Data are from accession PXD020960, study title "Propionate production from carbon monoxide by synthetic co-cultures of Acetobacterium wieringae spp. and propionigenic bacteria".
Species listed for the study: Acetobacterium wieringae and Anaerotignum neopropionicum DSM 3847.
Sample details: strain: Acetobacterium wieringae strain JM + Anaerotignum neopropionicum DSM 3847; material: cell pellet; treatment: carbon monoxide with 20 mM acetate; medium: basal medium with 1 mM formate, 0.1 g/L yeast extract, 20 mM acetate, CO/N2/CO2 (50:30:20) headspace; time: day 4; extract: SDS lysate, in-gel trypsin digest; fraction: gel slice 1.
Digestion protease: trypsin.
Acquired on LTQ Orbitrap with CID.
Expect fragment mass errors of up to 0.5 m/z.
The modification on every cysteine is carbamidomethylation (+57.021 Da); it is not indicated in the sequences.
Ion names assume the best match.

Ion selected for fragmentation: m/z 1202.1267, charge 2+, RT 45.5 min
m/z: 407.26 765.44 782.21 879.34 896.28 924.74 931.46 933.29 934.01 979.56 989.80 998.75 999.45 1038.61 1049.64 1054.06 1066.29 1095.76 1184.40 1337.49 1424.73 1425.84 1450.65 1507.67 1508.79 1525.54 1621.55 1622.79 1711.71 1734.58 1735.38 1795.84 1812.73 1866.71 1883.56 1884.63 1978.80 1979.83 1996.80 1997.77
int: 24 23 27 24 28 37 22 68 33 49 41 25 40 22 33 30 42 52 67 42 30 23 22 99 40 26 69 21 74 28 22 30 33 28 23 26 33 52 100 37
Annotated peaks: y(3) (407.26) | y(9) (979.56) | y(12) (1337.49) | y(13) (1450.65) | y(14) (1507.67) | y(15) (1621.55) | y(16) (1734.58) | y(17)++ (924.74) | y(21)++ (1095.76) | b(8) (782.21) | b(9) (896.28) | b(11) (1066.29) | b(14) (1424.73) | b(15) (1525.54) | b(17) (1711.71) | b(18) (1812.73) | b(19) (1883.56) | b(20) (1996.80) | b(8)-NH3 (765.44) | b(9)-NH3 (879.34) | b(19)-NH3 (1866.71) | b(20)-H2O (1978.80) | b(20)-NH3 (1979.83) | b(21)-H2O++ (1054.06) | b(14) iso1 (1425.84) | y(14) iso1 (1508.79) | b(19) iso1 (1884.63) | b(20) iso1 (1997.77)
Assignment: NVGVGELLNGLQTETGETALKPY, 98%
Molecular formula: C105H171N27O37; Calculated mass: 2402.2329 Da; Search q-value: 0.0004; Observed mass: 2402.239 Da; Order not fixed by the main ion series: N1-V2, G3-E6, Q12-E14, G16-E17, K21-Y23